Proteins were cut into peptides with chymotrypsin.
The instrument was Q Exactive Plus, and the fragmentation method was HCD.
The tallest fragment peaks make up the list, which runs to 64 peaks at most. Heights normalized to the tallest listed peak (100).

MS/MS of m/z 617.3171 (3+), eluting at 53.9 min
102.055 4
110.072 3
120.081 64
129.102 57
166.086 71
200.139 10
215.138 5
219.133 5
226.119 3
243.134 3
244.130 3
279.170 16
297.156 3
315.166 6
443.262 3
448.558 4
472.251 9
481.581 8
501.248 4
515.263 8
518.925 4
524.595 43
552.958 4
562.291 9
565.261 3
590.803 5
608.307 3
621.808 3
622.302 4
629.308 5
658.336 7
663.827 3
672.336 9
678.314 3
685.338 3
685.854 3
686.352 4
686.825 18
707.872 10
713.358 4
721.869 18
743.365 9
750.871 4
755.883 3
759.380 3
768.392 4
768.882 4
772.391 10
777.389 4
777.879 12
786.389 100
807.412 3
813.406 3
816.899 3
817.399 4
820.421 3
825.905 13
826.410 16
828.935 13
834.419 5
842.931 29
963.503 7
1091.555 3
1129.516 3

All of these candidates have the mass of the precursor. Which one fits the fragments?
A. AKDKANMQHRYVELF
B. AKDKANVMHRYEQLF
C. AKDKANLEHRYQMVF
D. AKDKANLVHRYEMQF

A (AKDKANMQHRYVELF).

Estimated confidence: 0.99
Peak identities:
166.09  y1
279.17  y2
963.50  y7
1091.56  y8
768.39  y12 2+
825.91  y13 2+
200.14  b2
315.17  b3
443.26  b4
759.38  b7
590.80  b10 2+
672.34  b11 2+
721.87  b12 2+
786.39  b13 2+
842.93  b14 2+
816.90  y13-H2O 2+
817.40  y13-NH3 2+
297.16  b3-H2O
663.83  b11-NH3 2+
713.36  b12-NH3 2+
777.39  b13-H2O 2+
777.88  b13-NH3 2+
834.42  b14-NH3 2+
215.14  internal EL-CO
243.13  internal EL
244.13  internal KD
102.06  imm E
110.07  imm H
120.08  imm F
826.41  y13 2+ isotope